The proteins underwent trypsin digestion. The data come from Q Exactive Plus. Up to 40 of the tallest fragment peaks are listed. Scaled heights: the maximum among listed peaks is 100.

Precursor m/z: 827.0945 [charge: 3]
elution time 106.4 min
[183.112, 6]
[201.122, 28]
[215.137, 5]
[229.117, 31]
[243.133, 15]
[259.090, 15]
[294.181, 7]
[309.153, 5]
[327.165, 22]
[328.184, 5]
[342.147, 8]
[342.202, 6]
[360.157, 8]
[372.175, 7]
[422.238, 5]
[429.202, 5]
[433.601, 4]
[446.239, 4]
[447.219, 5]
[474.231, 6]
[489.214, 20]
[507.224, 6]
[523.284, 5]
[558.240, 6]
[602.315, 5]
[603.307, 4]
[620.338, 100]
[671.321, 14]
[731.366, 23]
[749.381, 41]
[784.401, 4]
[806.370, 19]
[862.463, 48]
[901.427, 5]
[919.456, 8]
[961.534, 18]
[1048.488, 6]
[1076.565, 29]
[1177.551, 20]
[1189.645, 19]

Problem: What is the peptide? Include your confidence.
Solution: EVMFLGEIEEILDVIEPTQFK
Assignment confidence: almost certain
Close rivals: none in contention

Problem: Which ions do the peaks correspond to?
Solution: y5 (620.338); y7 (862.463); y6 (749.381); b2 (229.117); y9 (1076.565); a2 (201.122); y6-H2O (731.366); internal PTQ (327.165); b4-H2O (489.214); b10 (1177.551); y10 (1189.645); b7 (806.370); y8 (961.534); internal EI (243.133); internal EE (259.090); b3-H2O (342.147); b8 (919.456); b3 (360.157); internal EIE (372.175); y2 (294.181); b4 (507.224); b9 (1048.488); internal ILD (342.202); internal PTQF (474.231); internal LDV (328.184); y3 (422.238); internal FLGE (447.219); internal PTQ-H2O (309.153); y4 (523.284); internal EI-CO (215.137); y5-NH3 (603.307)

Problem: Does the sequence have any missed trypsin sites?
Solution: None.

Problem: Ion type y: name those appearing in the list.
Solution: y2, y3, y4, y5, y6, y7, y8, y9 and y10.